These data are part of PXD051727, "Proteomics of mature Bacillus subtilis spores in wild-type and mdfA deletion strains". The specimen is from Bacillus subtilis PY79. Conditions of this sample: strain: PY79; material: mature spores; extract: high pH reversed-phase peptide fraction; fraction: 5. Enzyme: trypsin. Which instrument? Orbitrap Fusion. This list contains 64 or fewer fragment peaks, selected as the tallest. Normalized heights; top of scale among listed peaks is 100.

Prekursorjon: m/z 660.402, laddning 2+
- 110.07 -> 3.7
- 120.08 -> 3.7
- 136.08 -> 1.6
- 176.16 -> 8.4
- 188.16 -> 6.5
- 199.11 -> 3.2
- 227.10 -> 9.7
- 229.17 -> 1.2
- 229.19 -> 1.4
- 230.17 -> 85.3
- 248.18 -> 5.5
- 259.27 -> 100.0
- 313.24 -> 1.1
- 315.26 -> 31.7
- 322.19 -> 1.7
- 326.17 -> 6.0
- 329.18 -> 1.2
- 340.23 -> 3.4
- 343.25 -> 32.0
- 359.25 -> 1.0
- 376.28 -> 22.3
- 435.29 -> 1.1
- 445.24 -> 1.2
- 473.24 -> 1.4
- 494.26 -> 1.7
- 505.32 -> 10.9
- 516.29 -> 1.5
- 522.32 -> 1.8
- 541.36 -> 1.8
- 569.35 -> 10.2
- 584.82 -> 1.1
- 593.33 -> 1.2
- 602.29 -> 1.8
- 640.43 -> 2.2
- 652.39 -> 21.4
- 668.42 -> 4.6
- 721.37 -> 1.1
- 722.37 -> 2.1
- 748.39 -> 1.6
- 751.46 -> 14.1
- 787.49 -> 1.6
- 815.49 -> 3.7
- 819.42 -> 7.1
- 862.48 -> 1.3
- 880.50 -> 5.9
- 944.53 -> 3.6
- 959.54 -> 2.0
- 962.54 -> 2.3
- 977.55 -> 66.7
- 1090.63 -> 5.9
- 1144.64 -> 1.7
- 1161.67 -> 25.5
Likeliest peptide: [TMT6plex]-LPEVFEK[TMT6plex]
Probability correct: 0.99
Cleavages seen: 6 of 6; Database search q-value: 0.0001; From protein: Phosphopentomutase (drm, P46353); Order not fixed by the main ion series: none
Marked peaks: 230.17: whole tag, 977.55: y6+, 343.25: b1+, 315.26: a1+, 376.28: y1+, 652.39: y3+, 751.46: y4+, 505.32: y2+, 569.35: b3+, 227.10: int(PE), 326.17: int(PEV), 880.50: y5+, 668.42: b4+, 120.08: immonium F, 815.49: b5+, 944.53: b6+, 199.11: int(PE-CO), 640.43: a4+, 959.54: y6-H2O+, 602.29: int(PEVFE), 541.36: a3+, 787.49: a5+, 473.24: int(PEVF), 862.48: y5-H2O+, 359.25: y1-NH3+